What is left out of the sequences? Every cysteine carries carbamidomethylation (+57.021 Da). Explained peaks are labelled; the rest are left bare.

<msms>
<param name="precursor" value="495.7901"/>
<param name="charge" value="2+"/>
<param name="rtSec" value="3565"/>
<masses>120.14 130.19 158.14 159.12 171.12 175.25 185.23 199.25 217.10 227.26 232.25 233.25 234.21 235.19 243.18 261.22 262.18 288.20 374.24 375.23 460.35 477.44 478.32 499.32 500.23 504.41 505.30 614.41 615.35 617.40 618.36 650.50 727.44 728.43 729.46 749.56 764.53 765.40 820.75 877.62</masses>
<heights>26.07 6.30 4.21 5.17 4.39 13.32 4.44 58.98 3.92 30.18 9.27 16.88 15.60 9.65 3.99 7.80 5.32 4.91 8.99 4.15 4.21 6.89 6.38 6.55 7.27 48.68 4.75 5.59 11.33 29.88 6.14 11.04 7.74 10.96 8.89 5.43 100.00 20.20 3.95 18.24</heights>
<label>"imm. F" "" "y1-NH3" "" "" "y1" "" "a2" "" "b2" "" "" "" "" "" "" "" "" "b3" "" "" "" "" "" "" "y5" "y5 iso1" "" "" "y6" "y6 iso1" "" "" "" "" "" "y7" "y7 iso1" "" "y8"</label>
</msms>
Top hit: IIFIGNASR
Chance of being right: 99%
Other possibilities: none close
Calculated monoisotopic mass: 989.5658 Da; Intensity explained: 65%; Protein: NADPH quinone oxidoreductase, putative (DR_1061, Q9RVG8); Location: 297-305; Species: Deinococcus radiodurans; Order taken from the database: G5-S8

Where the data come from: The peptides result from digestion with trypsin. The spectra were recorded with HCD fragmentation. Fragment tolerance: 0.5 m/z.